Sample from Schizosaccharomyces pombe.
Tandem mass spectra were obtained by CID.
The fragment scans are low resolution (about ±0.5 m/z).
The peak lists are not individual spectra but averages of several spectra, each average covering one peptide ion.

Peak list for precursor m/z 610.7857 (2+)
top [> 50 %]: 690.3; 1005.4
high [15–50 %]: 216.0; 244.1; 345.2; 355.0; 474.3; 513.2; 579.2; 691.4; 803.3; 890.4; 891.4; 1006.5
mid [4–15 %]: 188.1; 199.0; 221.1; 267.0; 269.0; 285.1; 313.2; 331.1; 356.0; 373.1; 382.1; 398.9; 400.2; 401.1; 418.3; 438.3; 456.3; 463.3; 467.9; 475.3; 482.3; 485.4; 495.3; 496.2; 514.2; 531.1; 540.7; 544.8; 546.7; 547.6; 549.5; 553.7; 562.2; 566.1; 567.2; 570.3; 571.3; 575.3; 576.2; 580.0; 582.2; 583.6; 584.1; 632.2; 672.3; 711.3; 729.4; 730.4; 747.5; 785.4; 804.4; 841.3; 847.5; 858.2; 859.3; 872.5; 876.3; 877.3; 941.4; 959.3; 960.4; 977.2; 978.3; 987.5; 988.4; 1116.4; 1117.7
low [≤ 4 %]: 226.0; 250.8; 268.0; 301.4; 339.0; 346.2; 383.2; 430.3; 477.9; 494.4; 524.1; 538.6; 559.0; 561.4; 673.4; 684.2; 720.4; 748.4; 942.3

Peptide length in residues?
The peptide has 11 residues.

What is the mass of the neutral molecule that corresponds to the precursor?
The expression (m/z − 1.00728) × 2 evaluates to 1219.557 Da.

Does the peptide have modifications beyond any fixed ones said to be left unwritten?
The answer is no.

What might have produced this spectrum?
NTDSITDETPK, 99%

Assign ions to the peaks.
a2	188.1
b2-NH3	199.0
b2	216.0
y2	244.1
b3	331.1
y3	345.2
y4	474.3
y4 iso1	475.3
b5-H2O	513.2
b5	531.1
y10^2	553.7
b6	632.2
y6-H2O	672.3
y6-H2O iso1	673.4
y6	690.3
y6 iso1	691.4
y7-H2O	785.4
y7	803.3
y7 iso1	804.4
b8-H2O	858.2
b8	876.3
b8 iso1	877.3
y8	890.4
y8 iso1	891.4
b9-H2O	959.3
y9	1005.4
y9 iso1	1006.5